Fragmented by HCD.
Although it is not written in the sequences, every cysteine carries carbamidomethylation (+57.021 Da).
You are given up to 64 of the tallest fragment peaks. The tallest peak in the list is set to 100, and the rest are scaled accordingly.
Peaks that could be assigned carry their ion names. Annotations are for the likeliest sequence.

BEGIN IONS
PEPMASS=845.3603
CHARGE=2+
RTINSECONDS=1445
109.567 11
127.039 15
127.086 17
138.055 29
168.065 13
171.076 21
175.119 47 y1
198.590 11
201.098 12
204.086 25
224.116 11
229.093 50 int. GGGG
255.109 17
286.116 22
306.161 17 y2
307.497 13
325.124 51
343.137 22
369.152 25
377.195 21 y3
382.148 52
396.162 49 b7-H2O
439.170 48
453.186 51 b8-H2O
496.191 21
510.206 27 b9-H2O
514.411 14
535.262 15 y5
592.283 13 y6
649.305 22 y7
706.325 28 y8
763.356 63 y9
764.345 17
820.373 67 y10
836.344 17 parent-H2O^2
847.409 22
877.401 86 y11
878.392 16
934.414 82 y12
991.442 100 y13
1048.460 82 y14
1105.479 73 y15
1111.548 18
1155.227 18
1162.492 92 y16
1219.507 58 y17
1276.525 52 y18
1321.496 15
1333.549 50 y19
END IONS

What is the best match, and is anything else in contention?
#1 AGGGGGGGGGGGGGGGGGGGGTAMR	0.99

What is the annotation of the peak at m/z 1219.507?
The signal at m/z 1219.507 corresponds to y17, namely the last 17 residues (GGGGGGGGGGGGGTAMR), charge 1+.

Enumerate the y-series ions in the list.
y1, y2, y3, y5, y6, y7, y8, y9, y10, y11, y12, y13, y14, y15, y16, y17, y18 and y19.

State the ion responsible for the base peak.
The annotation at m/z 991.442 is y13, which stands for the last 13 residues (GGGGGGGGGTAMR), charge 1+.